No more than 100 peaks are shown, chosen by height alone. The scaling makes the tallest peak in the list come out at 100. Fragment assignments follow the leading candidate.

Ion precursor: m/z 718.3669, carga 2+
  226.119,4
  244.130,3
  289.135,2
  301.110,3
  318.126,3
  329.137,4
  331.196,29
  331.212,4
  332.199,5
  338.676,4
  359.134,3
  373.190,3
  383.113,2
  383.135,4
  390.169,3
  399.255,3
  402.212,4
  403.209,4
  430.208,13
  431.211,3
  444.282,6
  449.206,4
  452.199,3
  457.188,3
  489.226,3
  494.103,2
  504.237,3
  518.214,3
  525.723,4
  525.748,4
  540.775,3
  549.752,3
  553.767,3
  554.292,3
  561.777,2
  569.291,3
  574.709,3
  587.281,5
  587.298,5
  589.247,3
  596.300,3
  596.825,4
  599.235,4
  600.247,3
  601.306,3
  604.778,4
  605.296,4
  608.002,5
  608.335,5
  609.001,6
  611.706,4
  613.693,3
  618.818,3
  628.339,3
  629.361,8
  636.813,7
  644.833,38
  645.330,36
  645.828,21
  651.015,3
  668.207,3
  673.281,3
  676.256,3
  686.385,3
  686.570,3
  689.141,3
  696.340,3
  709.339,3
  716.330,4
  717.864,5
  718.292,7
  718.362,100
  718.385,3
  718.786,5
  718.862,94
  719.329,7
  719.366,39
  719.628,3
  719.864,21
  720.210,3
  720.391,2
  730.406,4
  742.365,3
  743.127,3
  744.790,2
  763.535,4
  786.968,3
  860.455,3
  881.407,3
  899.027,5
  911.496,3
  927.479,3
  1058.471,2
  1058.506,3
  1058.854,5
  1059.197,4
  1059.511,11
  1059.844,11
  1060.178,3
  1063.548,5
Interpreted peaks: y3 +PSK = 331.196, y4 +L = 444.282, y6 +AN = 629.361, y7 +T = 730.406, y10 +GFE = 1063.548, y11²⁺ +Q = 596.300, y12²⁺ +P = 644.833, b3 +FPQ = 373.190, b4 +G = 430.208, y11-H2O²⁺ = 587.298, a4 = 402.212, p²⁺ = 718.362, internal FETA = 449.206, y3 iso1 = 332.199, b4 iso1 = 431.211, y12²⁺ iso1 = 645.330, y12²⁺ iso2 = 645.828, p²⁺ iso1 = 718.862, p²⁺ iso2 = 719.366, p²⁺ iso3 = 719.864
Putative peptide: FPQGFETANLPSK (confident)
Molecular formula: C66H98N16O20 | Calculated monoisotopic mass: 1434.7143 Da | Backbone bonds with an ion: 8 of 12 | Neutral mass: 1434.719 Da | Cleavage: one end was not made by the enzyme

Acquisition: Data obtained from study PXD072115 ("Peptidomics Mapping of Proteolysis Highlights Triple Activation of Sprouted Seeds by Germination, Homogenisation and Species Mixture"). The study examines how germination, homogenisation of sprouts and co-incubation of homogenates from different species enhance proteolysis of seed proteins. Peptides released from chickpea, lentil, mung bean and broccoli were profiled in soaked seeds, sprouted seeds, and homogenised sprouts incubated alone or mixed with other species. Which instrument? timsTOF Pro.